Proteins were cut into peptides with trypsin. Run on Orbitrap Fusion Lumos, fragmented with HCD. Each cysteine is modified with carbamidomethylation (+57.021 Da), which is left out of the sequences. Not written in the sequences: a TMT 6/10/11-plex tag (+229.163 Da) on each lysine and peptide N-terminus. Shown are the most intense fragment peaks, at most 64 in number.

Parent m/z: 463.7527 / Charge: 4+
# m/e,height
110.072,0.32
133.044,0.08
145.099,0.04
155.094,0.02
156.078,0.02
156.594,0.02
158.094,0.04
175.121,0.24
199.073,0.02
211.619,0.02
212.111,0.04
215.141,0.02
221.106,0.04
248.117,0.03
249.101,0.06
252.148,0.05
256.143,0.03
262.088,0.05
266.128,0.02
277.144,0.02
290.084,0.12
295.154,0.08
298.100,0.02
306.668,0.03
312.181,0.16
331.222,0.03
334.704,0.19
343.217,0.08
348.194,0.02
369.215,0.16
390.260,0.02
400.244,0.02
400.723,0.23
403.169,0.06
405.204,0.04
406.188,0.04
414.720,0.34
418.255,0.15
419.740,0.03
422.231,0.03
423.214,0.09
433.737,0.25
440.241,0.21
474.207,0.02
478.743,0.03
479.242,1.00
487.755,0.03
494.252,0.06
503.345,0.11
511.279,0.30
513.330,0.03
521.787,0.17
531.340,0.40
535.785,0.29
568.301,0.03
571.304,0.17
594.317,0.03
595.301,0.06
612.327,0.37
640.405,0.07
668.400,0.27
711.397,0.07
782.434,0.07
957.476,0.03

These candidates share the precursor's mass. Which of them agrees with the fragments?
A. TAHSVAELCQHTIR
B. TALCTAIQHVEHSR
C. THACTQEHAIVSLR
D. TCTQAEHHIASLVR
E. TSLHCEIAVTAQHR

Best fit: E
Matches among the b and y ions: 2 for A, 2 for B, 2 for C, 2 for D and 20 for E.

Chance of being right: 0.99
Fragment annotation:
ion	m/z
Imm-H	110.07
Imm-C(cam)	133.04
y2 2+	156.59
y1-NH3	158.09
y1	175.12
y3-NH3 2+	212.11
y4 2+	256.14
internal CE-CO	262.09
internal QH	266.13
internal CE	290.08
y2-NH3	295.15
internal HC	298.10
y5 2+	306.67
y2	312.18
b1	331.22
b4 2+	334.70
a2	390.26
b2-H2O	400.24
internal CEI	403.17
b5 2+	414.72
b2	418.26
y3-H2O	422.23
y3-NH3	423.21
y3	440.24
internal CEIA	474.21
b6 2+	479.24
y4-NH3	494.25
a3	503.35
y4	511.28
b3-H2O	513.33
b3	531.34
b7 2+	535.79
b8 2+	571.30
y5-H2O	594.32
y5-NH3	595.30
y5	612.33
a4	640.41
b4	668.40
y6	711.40
y7	782.43
b6	957.48